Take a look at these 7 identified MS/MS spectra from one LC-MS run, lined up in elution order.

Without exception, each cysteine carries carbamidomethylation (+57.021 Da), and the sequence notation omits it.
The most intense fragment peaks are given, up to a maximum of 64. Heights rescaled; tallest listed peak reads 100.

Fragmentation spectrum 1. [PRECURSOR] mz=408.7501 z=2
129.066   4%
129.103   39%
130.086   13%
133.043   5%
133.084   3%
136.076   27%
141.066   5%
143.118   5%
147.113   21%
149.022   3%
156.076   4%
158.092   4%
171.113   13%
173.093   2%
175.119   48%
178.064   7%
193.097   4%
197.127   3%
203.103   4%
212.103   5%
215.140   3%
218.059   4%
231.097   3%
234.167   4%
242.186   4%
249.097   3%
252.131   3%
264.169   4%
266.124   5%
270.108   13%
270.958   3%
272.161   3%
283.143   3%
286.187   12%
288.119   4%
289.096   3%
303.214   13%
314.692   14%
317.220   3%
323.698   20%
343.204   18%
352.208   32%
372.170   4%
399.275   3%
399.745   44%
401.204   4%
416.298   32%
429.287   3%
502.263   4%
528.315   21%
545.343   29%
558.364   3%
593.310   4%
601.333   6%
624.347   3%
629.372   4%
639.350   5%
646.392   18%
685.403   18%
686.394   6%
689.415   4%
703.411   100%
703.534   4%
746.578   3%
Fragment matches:
143.118 → a_2
158.092 → y_1-NH3
171.113 → b_2
175.119 → y_1
203.103 → int TE-CO
231.097 → int TE
242.186 → int IK
264.169 → y_4-H2O++
270.108 → int GTE-H2O
272.161 → b_3
286.187 → y_2-NH3
288.119 → int GTE
303.214 → y_2
314.692 → y_5-H2O++
323.698 → y_5++
343.204 → y_6-H2O++
352.208 → y_6++
399.275 → y_3-NH3
399.745 → prec-H2O++
401.204 → b_4
416.298 → y_3
528.315 → y_4-NH3
545.343 → y_4
646.392 → y_5
685.403 → y_6-H2O
703.411 → y_6
Plausible peptides:
* IGTEIKR - very high
Calculated monoisotopic mass: 815.4865 Da
Precursor mass error: -1.0 ppm
Share of listed intensity explained: 68%
Source protein: Large ribosomal subunit protein eL29 (rpl29, Q54TW3)
Order taken from the database: none

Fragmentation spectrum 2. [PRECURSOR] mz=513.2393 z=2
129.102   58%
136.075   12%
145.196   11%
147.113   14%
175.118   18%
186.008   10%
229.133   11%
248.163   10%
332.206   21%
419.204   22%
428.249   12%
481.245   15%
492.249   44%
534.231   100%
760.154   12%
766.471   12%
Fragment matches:
129.102 → y_1-H2O
147.113 → y_1
248.163 → y_2
419.204 → b_3
428.249 → y_4-CH4SO
481.245 → prec-CH4SO++
492.249 → y_4
534.231 → b_4
Plausible peptides:
* RFDDPM[+15.9949]TK - very high
Calculated monoisotopic mass: 1024.4648 Da
Precursor mass error: -0.7 ppm
Share of listed intensity explained: 72%
Source protein: Heat shock 70 kDa protein, mitochondrial (mhsp70, Q8I0H7)
Order taken from the database: R1-D3, P5-M6

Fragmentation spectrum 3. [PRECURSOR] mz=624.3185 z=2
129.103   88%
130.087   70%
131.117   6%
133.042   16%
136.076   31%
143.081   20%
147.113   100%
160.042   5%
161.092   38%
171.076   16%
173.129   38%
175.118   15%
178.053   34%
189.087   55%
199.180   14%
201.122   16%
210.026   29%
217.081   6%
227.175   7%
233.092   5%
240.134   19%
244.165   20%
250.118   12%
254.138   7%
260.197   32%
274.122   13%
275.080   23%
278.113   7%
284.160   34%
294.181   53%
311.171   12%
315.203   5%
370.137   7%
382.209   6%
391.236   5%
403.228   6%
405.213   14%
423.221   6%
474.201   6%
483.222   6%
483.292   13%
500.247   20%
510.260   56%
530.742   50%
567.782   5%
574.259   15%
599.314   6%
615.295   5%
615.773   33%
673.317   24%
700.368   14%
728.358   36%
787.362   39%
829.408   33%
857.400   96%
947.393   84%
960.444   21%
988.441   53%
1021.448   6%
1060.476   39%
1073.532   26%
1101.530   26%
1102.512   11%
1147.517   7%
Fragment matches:
129.103 → y_1-H2O
130.087 → y_1-NH3
147.113 → y_1
201.122 → a_2
260.197 → y_2
391.236 → y_3
483.222 → b_4-NH3
500.247 → b_4
510.260 → y_8++
567.782 → y_9++
599.314 → b_5
700.368 → a_6
728.358 → b_6
829.408 → a_7
857.400 → b_7
960.444 → a_8
988.441 → b_8
1073.532 → a_9
1101.530 → b_9
Plausible peptides:
* IDRDVEEMLK - very high
Calculated monoisotopic mass: 1246.6227 Da
Precursor mass error: -0.2 ppm
Share of listed intensity explained: 44%
Source protein: Small ribosomal subunit protein eS17 (rps17, P42520)
Order taken from the database: R3-D4

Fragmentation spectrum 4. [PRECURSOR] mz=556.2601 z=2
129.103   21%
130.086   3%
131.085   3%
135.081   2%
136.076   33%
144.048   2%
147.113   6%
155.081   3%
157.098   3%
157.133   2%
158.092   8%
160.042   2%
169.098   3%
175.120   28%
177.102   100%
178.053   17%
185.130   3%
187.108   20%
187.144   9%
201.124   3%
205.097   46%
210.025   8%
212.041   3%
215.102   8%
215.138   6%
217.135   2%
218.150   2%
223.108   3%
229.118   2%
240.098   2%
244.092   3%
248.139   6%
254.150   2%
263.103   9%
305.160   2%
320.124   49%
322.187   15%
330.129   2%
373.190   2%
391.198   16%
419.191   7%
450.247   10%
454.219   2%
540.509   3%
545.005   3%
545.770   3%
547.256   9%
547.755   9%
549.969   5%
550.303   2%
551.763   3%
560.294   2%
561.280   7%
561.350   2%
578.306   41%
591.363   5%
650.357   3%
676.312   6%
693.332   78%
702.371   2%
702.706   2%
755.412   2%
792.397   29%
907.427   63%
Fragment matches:
158.092 → y_1-NH3
175.120 → y_1
177.102 → a_2
187.108 → int DV-CO
205.097 → b_2
215.102 → int DV
244.092 → int DQ
263.103 → int FD
305.160 → y_2-NH3
320.124 → b_3
322.187 → y_2
330.129 → int DVD
391.198 → a_4
419.191 → b_4
450.247 → y_3
454.219 → y_7++
547.256 → prec-H2O++
547.755 → prec-NH3++
560.294 → y_4-H2O
561.280 → y_4-NH3
578.306 → y_4
676.312 → y_5-NH3
693.332 → y_5
792.397 → y_6
907.427 → y_7
Plausible peptides:
* GFDVDQQFR - very high
Calculated monoisotopic mass: 1110.5094 Da
Precursor mass error: -3.4 ppm
Share of listed intensity explained: 75%
Source protein: Protein psiK (psiK, Q54DV5)
Order taken from the database: G1-F2

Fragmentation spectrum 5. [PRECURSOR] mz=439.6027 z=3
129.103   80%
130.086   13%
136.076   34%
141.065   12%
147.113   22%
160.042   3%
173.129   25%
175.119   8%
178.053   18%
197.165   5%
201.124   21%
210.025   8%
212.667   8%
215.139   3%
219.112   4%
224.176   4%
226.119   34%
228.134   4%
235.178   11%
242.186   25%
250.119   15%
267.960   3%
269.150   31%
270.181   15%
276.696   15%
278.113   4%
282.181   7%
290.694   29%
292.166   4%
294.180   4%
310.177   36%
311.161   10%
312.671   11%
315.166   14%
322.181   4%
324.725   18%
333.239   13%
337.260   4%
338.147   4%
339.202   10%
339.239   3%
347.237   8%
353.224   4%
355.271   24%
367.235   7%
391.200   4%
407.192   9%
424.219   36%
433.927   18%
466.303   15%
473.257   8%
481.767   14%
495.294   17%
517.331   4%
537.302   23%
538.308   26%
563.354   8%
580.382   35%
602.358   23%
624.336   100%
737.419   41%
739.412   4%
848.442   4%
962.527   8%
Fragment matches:
129.103 → y_1-H2O
130.086 → y_1-NH3
136.076 → immonium Y
147.113 → y_1
173.129 → int IS-CO
201.124 → int IS
224.176 → b_2-H2O
226.119 → int PQ
228.134 → int IN
242.186 → b_2
250.119 → int NY-CO
278.113 → int NY
282.181 → b_5-NH3++
290.694 → b_5++
292.166 → y_2-H2O
310.177 → y_2
312.671 → y_5++
315.166 → int SIN
337.260 → b_3-H2O
339.202 → int IPQ
339.239 → int KIP
347.237 → b_6++
355.271 → b_3
391.200 → int INY
407.192 → y_3-NH3
424.219 → y_3
433.927 → prec-NH3+++
473.257 → y_8-NH3++
481.767 → y_8++
537.302 → y_4
538.308 → y_9++
563.354 → b_5-NH3
580.382 → b_5
602.358 → y_10++
624.336 → y_5
737.419 → y_6
962.527 → y_8
Plausible peptides:
* IKIPQISINYK - very high
Calculated monoisotopic mass: 1315.7864 Da
Precursor mass error: -0.1 ppm
Share of listed intensity explained: 76%
Source protein: Nuclear pore complex protein DDB_G0274915 (DDB_G0274915, Q555D2)
Order taken from the database: P4-Q5

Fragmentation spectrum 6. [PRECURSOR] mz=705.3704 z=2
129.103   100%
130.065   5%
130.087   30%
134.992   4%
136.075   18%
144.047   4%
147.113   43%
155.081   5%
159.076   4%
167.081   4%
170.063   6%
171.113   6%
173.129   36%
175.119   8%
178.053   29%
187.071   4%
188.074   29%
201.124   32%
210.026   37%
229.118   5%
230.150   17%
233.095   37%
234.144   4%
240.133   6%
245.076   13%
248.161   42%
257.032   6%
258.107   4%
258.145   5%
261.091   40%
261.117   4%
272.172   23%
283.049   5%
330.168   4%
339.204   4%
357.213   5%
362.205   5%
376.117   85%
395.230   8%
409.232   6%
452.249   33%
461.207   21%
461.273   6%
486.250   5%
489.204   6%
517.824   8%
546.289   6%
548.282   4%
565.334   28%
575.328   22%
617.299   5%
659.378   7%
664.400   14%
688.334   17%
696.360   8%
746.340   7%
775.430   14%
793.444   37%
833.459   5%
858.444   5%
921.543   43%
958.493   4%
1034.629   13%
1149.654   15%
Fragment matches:
129.103 → y_1-H2O
130.087 → y_1-NH3
147.113 → y_1
171.113 → int LG
201.124 → int DI-CO
229.118 → int DI
230.150 → y_2-H2O
233.095 → a_2
240.133 → int KE-H2O
245.076 → int ED
248.161 → y_2
258.145 → int KE
261.091 → b_2
357.213 → int DIK
376.117 → b_3
395.230 → y_3
452.249 → y_4
461.207 → a_4
461.273 → y_8++
489.204 → b_4
517.824 → y_9++
565.334 → y_5
575.328 → y_10++
617.299 → b_5
664.400 → y_6
696.360 → prec-H2O++
746.340 → b_6
775.430 → y_7-H2O
793.444 → y_7
921.543 → y_8
958.493 → b_8
1034.629 → y_9
1149.654 → y_10
Plausible peptides:
* MEDIKEVLGFTK - very high
Calculated monoisotopic mass: 1408.7272 Da
Precursor mass error: -0.7 ppm
Share of listed intensity explained: 71%
Source protein: Uncharacterized protein DDB_G0290685 (DDB_G0290685, Q54G14)
Order taken from the database: M1-E2

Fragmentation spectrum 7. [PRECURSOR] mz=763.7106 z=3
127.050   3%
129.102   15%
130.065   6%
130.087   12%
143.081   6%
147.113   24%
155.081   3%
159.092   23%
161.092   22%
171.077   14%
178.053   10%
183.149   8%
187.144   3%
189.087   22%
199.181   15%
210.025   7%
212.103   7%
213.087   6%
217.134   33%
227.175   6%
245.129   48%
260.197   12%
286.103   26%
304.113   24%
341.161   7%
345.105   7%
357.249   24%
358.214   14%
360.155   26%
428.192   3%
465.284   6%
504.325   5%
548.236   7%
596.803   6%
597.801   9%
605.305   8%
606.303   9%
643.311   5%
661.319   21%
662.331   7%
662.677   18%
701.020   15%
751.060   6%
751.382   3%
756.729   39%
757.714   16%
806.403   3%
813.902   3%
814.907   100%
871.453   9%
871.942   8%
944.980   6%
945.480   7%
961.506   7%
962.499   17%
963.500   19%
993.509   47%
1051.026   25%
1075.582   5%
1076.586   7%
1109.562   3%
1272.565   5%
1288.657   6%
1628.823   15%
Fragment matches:
129.102 → y_1-H2O
130.087 → y_1-NH3
147.113 → y_1
155.081 → int PG
159.092 → immonium W
161.092 → a_2
171.077 → b_2-H2O
189.087 → b_2
213.087 → int DP
217.134 → int PF-CO
245.129 → int PF
260.197 → y_2
286.103 → b_3-H2O
304.113 → b_3
341.161 → int PGW
357.249 → y_3
358.214 → int PFI
360.155 → int DPF
428.192 → int PGWS
548.236 → b_5
643.311 → b_6-H2O
661.319 → b_6
662.677 → y_17+++
701.020 → y_18+++
757.714 → prec-H2O+++
814.907 → y_14++
871.453 → y_15++
944.980 → y_16++
945.480 → y_16++ isotope
993.509 → y_17++
1051.026 → y_18++
1288.657 → y_11
Plausible peptides:
* TSDPFIPGWSGENEWTKPLK - high
Calculated monoisotopic mass: 2288.1113 Da
Precursor mass error: -0.6 ppm
Share of listed intensity explained: 70%
Source protein: Guanine nucleotide-binding protein subunit gamma (gpgA, Q95ZG8)
Order taken from the database: T1-S2, P7-W9, S10-K17

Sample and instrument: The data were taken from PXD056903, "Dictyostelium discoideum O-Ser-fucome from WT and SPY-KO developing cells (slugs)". The sample under study is from Dictyostelium discoideum. O-fucosylated proteins of Dictyostelium discoideum slugs were captured by immunoprecipitation with anti-O-Ser-fucose antibodies. Wild-type AX3 was compared with a spy knockout lacking the O-fucosyltransferase, using three biological replicates with three technical replicates each. Sample details: strain: AX3; genotype: wild type; treatment: immunoprecipitation with anti-O-Ser-fucose antibody; extract: anti-FOS immunoprecipitate. Proteins were cut into peptides with trypsin. Mass spectrometer Q Exactive Plus, fragmentation HCD.